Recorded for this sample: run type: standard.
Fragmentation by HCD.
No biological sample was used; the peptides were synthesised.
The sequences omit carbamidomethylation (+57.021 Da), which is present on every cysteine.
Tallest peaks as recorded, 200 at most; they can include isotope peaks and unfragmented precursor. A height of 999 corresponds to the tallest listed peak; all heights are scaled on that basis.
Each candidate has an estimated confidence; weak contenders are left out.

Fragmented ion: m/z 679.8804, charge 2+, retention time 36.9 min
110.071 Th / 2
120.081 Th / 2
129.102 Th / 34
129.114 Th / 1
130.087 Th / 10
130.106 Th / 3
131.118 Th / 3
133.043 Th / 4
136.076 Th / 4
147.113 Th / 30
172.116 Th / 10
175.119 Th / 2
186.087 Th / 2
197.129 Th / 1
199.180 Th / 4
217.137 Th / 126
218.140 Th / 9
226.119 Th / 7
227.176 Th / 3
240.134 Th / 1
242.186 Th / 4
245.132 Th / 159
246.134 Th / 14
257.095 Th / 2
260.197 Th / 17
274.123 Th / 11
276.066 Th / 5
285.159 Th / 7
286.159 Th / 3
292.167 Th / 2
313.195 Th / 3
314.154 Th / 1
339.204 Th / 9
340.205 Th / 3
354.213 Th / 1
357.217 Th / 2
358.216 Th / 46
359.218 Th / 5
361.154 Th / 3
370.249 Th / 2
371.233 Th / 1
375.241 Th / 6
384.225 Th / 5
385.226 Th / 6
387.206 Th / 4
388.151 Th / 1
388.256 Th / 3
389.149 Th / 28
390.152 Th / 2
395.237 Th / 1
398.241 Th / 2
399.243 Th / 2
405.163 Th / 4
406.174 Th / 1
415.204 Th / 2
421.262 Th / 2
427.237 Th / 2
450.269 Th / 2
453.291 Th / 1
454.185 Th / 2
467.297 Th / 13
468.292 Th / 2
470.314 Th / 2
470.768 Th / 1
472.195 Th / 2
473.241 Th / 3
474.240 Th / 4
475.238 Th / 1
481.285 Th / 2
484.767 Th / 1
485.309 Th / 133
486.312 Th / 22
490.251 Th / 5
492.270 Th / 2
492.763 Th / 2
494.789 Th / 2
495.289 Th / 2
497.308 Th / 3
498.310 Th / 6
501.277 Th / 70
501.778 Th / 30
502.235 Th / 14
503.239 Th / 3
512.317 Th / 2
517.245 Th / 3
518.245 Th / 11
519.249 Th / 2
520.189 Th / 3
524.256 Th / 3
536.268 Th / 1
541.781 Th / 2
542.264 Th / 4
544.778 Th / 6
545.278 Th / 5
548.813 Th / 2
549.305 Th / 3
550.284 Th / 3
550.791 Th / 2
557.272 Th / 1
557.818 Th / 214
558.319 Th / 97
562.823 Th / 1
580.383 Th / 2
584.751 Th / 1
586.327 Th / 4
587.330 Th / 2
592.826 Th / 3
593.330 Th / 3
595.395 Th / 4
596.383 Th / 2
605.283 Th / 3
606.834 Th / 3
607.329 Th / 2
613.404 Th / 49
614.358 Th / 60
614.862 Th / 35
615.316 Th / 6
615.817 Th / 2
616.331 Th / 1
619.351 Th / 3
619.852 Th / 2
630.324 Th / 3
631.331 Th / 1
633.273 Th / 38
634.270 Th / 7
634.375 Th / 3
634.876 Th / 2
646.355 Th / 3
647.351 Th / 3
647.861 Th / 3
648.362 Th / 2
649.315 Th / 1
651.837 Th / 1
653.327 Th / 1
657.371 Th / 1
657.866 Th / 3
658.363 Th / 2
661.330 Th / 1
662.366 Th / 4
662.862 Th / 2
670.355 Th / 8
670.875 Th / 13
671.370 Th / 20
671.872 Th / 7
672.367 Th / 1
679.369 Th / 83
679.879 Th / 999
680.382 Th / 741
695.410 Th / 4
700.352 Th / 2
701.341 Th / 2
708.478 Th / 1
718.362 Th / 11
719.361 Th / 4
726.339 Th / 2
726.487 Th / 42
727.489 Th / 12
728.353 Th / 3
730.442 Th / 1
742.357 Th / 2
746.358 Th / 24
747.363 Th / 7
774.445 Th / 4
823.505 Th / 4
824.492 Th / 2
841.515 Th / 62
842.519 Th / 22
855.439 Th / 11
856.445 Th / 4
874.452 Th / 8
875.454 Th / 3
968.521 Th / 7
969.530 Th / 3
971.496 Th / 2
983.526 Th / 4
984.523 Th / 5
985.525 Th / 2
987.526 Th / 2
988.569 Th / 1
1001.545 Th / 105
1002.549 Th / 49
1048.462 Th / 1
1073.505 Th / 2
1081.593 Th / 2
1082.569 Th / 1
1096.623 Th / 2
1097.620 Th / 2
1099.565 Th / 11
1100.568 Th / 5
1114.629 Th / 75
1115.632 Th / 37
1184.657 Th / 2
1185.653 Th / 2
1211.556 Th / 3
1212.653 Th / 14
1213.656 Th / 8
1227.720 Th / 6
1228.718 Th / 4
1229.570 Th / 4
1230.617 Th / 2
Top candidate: MLLCDIKPQIK - 99%
Chemical formula: C60H107N15O16S2; Mass error: +0.1 ppm; Bond coverage: 10 of 10; Residues whose order the peaks leave open: none
Peak annotations:
y1-H2O 129.102
y1-NH3 130.087
y1-H2O 13C 130.106
immonium C(cam) 133.043
y1 147.113
int(LL-CO) 199.180
a2 217.137
a2 13C 218.140
int(PQ) 226.119
int(LL) 227.176
y2-H2O 242.186
b2 245.132
b2 13C 246.134
y2 260.197
int(LC) 274.123
int(CD) 276.066
int(PQI) 339.204
int(PQI) 13C 340.205
int(KPQ) 354.213
b3 358.216
b3 13C 359.218
y3-NH3 371.233
int(LLC) 387.206
y3 388.256
int(LCD) 389.149
int(LCD) 13C 390.152
y7²⁺ 421.262
y4-H2O 467.297
y4 485.309
y4 13C 486.312
a4 490.251
y8-H2O²⁺ 492.270
y8-NH3²⁺ 492.763
y8²⁺ 501.277
y8²⁺ 13C 501.778
int(LLCD) 502.235
int(LLCD) 13C 503.239
int(CDIK) 517.245
b4 518.245
b4 13C 519.249
y9-H2O²⁺ 548.813
y9-NH3²⁺ 549.305
b9²⁺ 550.284
b9²⁺ 13C 550.791
y9²⁺ 557.818
y9²⁺ 13C 558.319
a5 605.283
b10²⁺ 606.834
y5 613.404
y10²⁺ 614.358
y10²⁺ 13C 614.862
b5 633.273
p-H2O²⁺ 670.875
p-NH3²⁺ 671.370
p-NH3²⁺ 13C 671.872
p-NH3²⁺ 13C2 672.367
p²⁺ 679.879
p²⁺ 13C 680.382
a6 718.362
a6 13C 719.361
y6 726.487
y6 13C 727.489
b6-H2O 728.353
b6 746.358
b6 13C 747.363
y7-H2O 823.505
y7-NH3 824.492
y7 841.515
y7 13C 842.519
b7 874.452
b7 13C 875.454
y8-H2O 983.526
y8-NH3 984.523
y8-NH3 13C 985.525
y8 1001.545
y8 13C 1002.549
y9-H2O 1096.623
y9-H2O 13C 1097.620
b9 1099.565
b9 13C 1100.568
y9 1114.629
y9 13C 1115.632
a10 1184.657
a10 13C 1185.653
b10 1212.653
b10 13C 1213.656
y10 1227.720
y10 13C 1228.718